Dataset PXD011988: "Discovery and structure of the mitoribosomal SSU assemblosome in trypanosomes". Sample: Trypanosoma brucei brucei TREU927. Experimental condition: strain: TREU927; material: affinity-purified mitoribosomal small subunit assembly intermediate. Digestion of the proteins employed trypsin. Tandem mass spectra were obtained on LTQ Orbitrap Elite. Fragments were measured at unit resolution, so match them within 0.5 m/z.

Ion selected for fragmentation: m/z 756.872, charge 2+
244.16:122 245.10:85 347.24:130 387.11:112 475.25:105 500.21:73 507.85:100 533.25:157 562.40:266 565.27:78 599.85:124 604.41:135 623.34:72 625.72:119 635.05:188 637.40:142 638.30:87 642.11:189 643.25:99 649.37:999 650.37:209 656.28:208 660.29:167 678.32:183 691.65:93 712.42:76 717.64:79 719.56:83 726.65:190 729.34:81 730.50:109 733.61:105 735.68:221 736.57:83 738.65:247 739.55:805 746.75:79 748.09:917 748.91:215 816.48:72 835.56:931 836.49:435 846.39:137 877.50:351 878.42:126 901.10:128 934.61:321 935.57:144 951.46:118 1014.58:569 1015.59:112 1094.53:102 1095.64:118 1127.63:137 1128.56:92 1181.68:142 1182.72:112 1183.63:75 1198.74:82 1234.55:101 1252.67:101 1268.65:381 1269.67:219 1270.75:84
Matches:
1) MLSSC[+57.0215]VSVSSQVTK (0.99)
PTMs: carbamidomethylation on C5
Elemental formula: C61H109N17O23S2
Calculated monoisotopic mass: 1511.7324 Da
Matched intensity: 49%
Backbone bonds with an ion: 10 of 13
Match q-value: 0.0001
Source protein: TRUD domain-containing protein (Tb10.389.1490, Q389B8)
Location: 169-182
Species: Trypanosoma brucei
Stretches of unproven order: S7-V8, V12-K14
Annotation:
244.16 122 n/a
245.10 85 n/a
347.24 130 y3
387.11 112 n/a
475.25 105 y4
500.21 73 n/a
507.85 100 n/a
533.25 157 n/a
562.40 266 y5
565.27 78 n/a
599.85 124 n/a
604.41 135 n/a
623.34 72 n/a
625.72 119 n/a
635.05 188 y12^2
637.40 142 n/a
638.30 87 n/a
642.11 189 n/a
643.25 99 n/a
649.37 999 y6
650.37 209 n/a
656.28 208 n/a
660.29 167 b6-H2O
678.32 183 b6
691.65 93 y13^2
712.42 76 n/a
717.64 79 n/a
719.56 83 n/a
726.65 190 n/a
729.34 81 n/a
730.50 109 y7-H2O
733.61 105 n/a
735.68 221 n/a
736.57 83 n/a
738.65 247 n/a
739.55 805 n/a
746.75 79 n/a
748.09 917 precursor-H2O^2
748.91 215 n/a
816.48 72 n/a
835.56 931 y8
836.49 435 y8 isotope
846.39 137 b8-H2O
877.50 351 n/a
878.42 126 n/a
901.10 128 n/a
934.61 321 y9
935.57 144 y9 isotope
951.46 118 b9
1014.58 569 n/a
1015.59 112 n/a
1094.53 102 y10
1095.64 118 n/a
1127.63 137 n/a
1128.56 92 n/a
1181.68 142 y11
1182.72 112 y11 isotope
1183.63 75 n/a
1198.74 82 n/a
1234.55 101 n/a
1252.67 101 n/a
1268.65 381 y12
1269.67 219 y12 isotope
1270.75 84 n/a